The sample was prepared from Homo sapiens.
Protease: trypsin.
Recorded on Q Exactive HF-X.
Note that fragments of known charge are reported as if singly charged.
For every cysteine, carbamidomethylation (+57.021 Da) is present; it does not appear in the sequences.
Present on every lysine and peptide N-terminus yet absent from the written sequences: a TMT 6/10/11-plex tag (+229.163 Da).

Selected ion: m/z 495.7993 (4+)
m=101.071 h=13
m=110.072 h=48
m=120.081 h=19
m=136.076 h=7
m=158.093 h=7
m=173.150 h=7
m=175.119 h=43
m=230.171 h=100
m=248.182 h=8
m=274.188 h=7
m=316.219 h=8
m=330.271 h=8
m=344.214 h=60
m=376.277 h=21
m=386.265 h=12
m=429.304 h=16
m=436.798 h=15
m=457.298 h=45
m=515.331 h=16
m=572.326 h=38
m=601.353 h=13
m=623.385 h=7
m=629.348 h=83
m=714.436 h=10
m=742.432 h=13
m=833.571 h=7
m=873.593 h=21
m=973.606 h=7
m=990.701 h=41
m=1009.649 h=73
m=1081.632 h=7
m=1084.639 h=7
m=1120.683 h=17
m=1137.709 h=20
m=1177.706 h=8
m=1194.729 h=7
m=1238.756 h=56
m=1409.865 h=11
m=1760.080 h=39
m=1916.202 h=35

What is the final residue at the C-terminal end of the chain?
Arginine, i.e. R.

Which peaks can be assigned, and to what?
y(1) +R = 175.119, y(2) +V = 274.188, y(4) +QI = 515.331, y(5)^2 +K = 436.798, y(6) +H = 1009.649, y(7) +Q = 1137.709, y(8) +T = 1238.756, b(1) +N = 344.214, b(2) +I = 457.298, b(3) +N[+0.9840] = 572.326, b(4) +G = 629.348, b(5) +I = 742.432, y(1)-NH3 = 158.093, y(7)-NH3 = 1120.683, a(1) = 316.219, a(2) = 429.304, a(4) = 601.353, a(5) = 714.436, int. QHK = 623.385, immonium Q = 101.071, immonium H = 110.072, tag ion = 230.171

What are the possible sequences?
NIN[+0.9840]GITQHKQIVR (99%)